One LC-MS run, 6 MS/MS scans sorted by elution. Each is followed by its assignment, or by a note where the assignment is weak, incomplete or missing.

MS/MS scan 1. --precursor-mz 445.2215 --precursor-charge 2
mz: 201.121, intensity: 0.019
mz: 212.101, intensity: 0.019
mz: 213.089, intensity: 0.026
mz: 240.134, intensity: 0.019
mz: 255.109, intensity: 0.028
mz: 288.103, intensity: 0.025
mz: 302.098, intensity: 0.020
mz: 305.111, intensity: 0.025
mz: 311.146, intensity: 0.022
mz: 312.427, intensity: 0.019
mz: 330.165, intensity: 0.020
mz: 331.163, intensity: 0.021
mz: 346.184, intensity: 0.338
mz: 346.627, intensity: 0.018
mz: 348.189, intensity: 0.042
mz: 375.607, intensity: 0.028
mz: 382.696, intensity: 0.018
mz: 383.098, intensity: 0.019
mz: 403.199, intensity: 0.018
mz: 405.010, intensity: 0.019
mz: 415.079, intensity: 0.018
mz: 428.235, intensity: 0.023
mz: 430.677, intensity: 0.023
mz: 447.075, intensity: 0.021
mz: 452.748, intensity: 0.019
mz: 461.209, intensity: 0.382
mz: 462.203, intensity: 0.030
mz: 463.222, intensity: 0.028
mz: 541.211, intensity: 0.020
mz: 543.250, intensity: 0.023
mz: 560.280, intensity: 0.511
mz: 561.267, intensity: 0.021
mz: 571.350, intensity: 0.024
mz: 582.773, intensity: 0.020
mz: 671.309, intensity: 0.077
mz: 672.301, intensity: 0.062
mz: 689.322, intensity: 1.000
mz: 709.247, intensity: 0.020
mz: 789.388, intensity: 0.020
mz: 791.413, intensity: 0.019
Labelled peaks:
ion	m/z
y(3) +GNR	346.184
y(4) +N(deam)	461.209
y(5) +V	560.280
y(6) +E	689.322
b(2) +TV	201.121
b(3) +E	330.165
y(5)-NH3	543.250
y(6)-H2O	671.309
y(6)-NH3	672.301
Candidate: TVEVN(deam)GNR
Estimated probability: 98%
Other contenders: -
Calculated monoisotopic mass: 888.4301 Da | Precursor error: -1.9 ppm | Cleavages seen: 4 of 7 | From protein: Cell cycle transcriptional regulator CtrA (ctrA, B8H358) | Measured neutral mass: 888.428 Da | Order taken from the database: T1-V2, G6-R8

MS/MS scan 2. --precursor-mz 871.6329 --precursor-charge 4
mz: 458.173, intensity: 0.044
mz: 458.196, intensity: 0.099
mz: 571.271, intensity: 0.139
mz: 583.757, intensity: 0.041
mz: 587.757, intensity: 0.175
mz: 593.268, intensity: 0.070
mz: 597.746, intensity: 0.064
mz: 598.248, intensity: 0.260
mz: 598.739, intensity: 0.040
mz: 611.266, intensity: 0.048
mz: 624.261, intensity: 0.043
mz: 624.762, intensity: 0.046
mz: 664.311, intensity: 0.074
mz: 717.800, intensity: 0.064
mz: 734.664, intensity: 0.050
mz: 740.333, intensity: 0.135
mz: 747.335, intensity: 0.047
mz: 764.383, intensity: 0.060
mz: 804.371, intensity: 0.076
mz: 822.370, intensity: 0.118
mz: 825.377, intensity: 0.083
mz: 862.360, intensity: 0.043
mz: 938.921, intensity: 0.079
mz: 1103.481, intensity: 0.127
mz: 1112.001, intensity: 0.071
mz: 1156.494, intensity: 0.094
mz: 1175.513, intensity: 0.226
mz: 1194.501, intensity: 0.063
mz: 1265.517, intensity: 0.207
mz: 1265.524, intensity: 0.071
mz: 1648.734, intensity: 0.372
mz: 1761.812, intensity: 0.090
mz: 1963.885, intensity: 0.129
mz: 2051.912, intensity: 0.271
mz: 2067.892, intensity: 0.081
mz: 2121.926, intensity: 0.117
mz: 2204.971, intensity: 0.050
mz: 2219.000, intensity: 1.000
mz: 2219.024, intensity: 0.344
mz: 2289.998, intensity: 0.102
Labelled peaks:
ion	m/z
y(16)	1648.734
y(17) +I	1761.812
y(18)^2 +D	938.921
y(19) +S	1963.885
y(21) +AS	2121.926
y(22) +P	2219.000
y(22)^3	740.333
y(23) +A	2289.998
b(6)	593.268
b(7) +A	664.311
b(9) +SA	822.370
b(12) +PDC(cam)	1194.501
b(12)^2	597.746
b(13) +A	1265.524
b(9)-H2O	804.371
b(13)-H2O^2	624.261
internal PASSDI	571.271
b(13)-H2O^2 13C	624.762
Candidate: ASEAPHASAPDC(cam)APASSDIPQQDGGSTN(deam)GHGHDLK
Estimated probability: 50%
Other contenders: ASEAPHASAPDC(cam)APASSDIPQ(deam)QDGGSTNGHGHDLK (prob. 10%); ASEAPHASAPDC(cam)APASSDIPQQ(deam)DGGSTNGHGHDLK (prob. 10%); something else (prob. 30%)
Same sequence; the site is what is uncertain.
Measured neutral mass: 3482.502 Da

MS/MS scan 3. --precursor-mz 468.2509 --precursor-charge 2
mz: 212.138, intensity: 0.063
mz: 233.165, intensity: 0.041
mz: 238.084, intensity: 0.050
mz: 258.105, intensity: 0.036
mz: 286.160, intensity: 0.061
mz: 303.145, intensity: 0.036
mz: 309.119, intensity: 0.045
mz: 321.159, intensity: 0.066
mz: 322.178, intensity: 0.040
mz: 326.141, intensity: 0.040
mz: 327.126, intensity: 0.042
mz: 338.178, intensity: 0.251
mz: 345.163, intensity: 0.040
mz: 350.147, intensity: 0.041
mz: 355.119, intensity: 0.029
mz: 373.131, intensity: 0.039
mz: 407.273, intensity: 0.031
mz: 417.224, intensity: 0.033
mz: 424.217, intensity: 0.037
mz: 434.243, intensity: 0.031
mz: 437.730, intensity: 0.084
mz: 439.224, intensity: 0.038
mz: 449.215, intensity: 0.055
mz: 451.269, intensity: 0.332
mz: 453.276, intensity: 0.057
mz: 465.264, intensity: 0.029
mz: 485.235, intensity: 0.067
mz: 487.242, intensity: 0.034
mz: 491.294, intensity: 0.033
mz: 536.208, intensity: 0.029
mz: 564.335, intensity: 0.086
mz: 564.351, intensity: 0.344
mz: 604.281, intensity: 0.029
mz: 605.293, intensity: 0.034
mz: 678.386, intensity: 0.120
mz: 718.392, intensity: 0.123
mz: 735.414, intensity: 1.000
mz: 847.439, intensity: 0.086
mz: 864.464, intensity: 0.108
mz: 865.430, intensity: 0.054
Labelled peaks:
ion	m/z
y(2) +YR	338.178
y(3) +I	451.269
y(4) +L	564.351
y(5) +N	678.386
y(6) +G	735.414
y(7) +E	864.464
b(3) +AEG	258.105
b(5) +NL	485.235
y(2)-NH3	321.159
y(3)-NH3	434.243
y(6)-NH3	718.392
y(7)-NH3	847.439
y(7)-NH3^2	424.217
b(4)-NH3	355.119
Candidate: AEGNLIYR
Estimated probability: 99%
Other contenders: -
Calculated monoisotopic mass: 934.4872 Da | Precursor error: +0.0 ppm | Cleavages seen: 6 of 7 | From protein: Succinyl-CoA:3-ketoacid-coenzyme A transferase subunit A (CCNA_00206, A0A0H3C5D7) | Measured neutral mass: 934.487 Da | Order taken from the database: Y7-R8

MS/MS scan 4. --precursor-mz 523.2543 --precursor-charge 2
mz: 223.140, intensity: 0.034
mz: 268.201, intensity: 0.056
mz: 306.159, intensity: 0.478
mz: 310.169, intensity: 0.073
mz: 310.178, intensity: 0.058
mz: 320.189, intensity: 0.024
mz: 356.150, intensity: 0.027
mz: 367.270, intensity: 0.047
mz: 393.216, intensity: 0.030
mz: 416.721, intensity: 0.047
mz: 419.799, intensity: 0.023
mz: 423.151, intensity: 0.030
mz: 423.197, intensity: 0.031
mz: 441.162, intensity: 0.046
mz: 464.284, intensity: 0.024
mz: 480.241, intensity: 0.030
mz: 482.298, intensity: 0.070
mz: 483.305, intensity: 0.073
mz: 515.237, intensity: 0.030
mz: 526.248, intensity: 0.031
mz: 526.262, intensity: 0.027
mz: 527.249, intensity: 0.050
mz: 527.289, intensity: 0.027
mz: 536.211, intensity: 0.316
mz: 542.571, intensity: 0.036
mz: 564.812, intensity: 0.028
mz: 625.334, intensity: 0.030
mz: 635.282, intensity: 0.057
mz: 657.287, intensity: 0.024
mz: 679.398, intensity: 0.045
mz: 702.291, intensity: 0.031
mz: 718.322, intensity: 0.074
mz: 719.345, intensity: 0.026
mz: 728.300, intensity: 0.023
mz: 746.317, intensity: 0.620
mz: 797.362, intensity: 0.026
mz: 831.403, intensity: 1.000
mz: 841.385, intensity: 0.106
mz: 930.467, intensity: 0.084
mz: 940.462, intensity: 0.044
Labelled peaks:
ion	m/z
y(2) +MR	306.159
y(4) +DD	536.211
y(5) +V	635.282
y(6) +T(-h2o)	718.322
y(7) +I	831.403
y(8) +V	930.467
b(3)-H2O	310.178
b(4)-H2O	393.216
Candidate: DVIT(-h2o)VDDMR
Estimated probability: 85%
Other contenders: something else (prob. 15%)
Calculated monoisotopic mass: 1044.4910 Da | Precursor error: +2.9 ppm | Cleavages seen: 6 of 8 | From protein: Adenosylhomocysteinase (ahcY, Q9ABH0) | Measured neutral mass: 1044.494 Da | Order taken from the database: M8-R9

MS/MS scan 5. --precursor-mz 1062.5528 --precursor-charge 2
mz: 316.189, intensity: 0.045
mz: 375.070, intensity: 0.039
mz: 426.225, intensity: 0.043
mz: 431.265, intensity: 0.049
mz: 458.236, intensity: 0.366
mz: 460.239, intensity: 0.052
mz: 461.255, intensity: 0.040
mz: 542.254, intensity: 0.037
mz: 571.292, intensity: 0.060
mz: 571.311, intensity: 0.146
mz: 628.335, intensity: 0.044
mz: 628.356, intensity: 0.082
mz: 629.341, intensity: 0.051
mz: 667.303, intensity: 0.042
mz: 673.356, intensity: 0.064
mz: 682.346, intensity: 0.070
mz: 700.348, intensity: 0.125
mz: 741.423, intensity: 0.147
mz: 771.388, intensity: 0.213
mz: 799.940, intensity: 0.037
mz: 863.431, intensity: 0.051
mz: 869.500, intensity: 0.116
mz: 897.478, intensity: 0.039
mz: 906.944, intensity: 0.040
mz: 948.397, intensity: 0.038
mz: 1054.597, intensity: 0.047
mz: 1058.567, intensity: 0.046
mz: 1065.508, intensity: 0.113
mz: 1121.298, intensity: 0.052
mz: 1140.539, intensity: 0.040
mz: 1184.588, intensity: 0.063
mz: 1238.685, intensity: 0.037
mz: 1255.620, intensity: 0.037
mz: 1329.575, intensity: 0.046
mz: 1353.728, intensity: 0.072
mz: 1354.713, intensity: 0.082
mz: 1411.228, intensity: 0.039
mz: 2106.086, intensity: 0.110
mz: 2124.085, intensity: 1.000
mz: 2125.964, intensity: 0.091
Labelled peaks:
ion	m/z
y(4)	458.236
y(6) +GL	628.335
y(7) +L	741.423
y(9) +GA	869.500
y(14)	1238.685
y(15) +N(deam)	1353.728
y(19)^2	863.431
b(6)	571.311
b(7) +E	700.348
b(8) +A	771.388
b(13)	1184.588
b(14) +A	1255.620
b(7)-H2O	682.346
precursor	2124.085
Candidate: LVADATEAN(deam)GGAIAGALGLPADR
Estimated probability: 85%
Other contenders: something else (prob. 15%)
Calculated monoisotopic mass: 2123.0859 Da | Precursor error: +2.4 ppm | Cleavages seen: 10 of 22 | From protein: Translocation and assembly module TamB C-terminal domain-containing protein (CCNA_01676, A0A0H3C8I6) | Measured neutral mass: 2123.091 Da | Order taken from the database: L1-D4, A5-T6, G10-I13, G15-A16, G18-L19, P20-R23

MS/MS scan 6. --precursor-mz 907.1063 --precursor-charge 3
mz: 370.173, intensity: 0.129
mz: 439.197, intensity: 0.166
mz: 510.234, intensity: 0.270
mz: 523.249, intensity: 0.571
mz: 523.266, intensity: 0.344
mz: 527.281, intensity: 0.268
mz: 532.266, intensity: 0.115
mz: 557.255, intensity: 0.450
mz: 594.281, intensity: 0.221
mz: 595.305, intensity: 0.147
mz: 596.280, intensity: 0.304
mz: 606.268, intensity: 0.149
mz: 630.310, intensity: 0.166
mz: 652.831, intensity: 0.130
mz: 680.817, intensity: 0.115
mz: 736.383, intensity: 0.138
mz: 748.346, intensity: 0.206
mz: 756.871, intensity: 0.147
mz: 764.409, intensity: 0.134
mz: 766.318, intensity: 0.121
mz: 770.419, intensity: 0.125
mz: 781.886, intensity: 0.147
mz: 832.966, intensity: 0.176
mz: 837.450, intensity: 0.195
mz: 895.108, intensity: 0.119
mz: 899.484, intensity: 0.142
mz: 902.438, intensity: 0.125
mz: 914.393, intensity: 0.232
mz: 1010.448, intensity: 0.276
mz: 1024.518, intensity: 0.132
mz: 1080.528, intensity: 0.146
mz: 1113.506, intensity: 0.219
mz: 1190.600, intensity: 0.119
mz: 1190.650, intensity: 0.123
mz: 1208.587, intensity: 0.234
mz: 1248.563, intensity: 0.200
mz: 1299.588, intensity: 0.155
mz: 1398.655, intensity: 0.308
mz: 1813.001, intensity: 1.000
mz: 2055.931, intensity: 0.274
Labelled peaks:
ion	m/z
y(5)	523.249
y(6) +A	594.281
y(8) +AV	764.409
y(12)	1080.528
y(14) +GA	1208.587
b(7)	748.346
b(10) +TYT	1113.506
b(12) +DA	1299.588
b(13) +V	1398.655
y(12)-NH3^2	532.266
y(14)-H2O	1190.600
y(14)-NH3^2	596.280
y(15)-NH3^2	652.831
Candidate: LPTTGYDTYTDAVLGAGTSAAVAN(deam)GFGK
Estimated probability: 45%
Other contenders: something else (prob. 55%)
Measured neutral mass: 2718.297 Da

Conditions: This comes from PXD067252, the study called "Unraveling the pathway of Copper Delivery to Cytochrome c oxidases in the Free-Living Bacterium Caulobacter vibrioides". This sample is of Caulobacter vibrioides NA1000 origin. Experimental condition: strain: NA1000; material: whole cells. The peptides result from digestion with trypsin. MS/MS acquired on timsTOF Pro.